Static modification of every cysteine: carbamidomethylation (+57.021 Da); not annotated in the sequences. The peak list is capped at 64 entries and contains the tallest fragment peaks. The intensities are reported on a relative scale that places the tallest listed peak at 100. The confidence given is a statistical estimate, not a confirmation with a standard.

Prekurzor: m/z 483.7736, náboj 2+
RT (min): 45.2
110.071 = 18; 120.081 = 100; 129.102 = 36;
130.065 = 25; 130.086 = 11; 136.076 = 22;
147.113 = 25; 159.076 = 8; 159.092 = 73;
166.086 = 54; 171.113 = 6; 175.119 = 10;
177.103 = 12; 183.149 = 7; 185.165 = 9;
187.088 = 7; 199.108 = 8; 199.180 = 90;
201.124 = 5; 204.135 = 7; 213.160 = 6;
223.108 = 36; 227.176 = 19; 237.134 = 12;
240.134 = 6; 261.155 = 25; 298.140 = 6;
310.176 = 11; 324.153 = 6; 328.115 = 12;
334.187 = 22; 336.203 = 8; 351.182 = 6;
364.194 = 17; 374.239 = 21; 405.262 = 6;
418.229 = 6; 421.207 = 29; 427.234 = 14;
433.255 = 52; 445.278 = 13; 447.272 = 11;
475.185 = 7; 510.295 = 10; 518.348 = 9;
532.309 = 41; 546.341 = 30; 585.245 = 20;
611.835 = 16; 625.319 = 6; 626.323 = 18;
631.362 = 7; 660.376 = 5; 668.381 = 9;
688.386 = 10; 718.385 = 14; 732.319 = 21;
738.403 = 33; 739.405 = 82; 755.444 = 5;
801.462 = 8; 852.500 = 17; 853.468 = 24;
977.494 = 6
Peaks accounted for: 166.086 is y1; 223.108 is y2; 324.153 is y3; 421.207 is y4; 427.234 is y8++; 447.272 is b4; 546.341 is b5; 801.462 is b8; 738.403 is y7-H2O; 418.229 is y8-H2O++; 183.149 is a2; 518.348 is a5; 334.187 is int. PVH; 336.203 is int. VHV; 433.255 is int. PVHV; 110.071 is imm H; 120.081 is imm F
Potential peptides:
1. IPVHVPTGF | secure
PTMs: none; Elemental formula: C47H71N11O11; Calculated monoisotopic mass: 965.5335 Da; Bonds covered: 6 of 8; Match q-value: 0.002; Termini: one end was not made by the enzyme; Residues the ladder does not order: P2-H4

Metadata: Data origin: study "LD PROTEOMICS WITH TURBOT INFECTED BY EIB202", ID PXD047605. The specimen is from Scophthalmus maximus. Peptides were generated by digestion with trypsin. Which instrument and fragmentation? Q Exactive HF and HCD.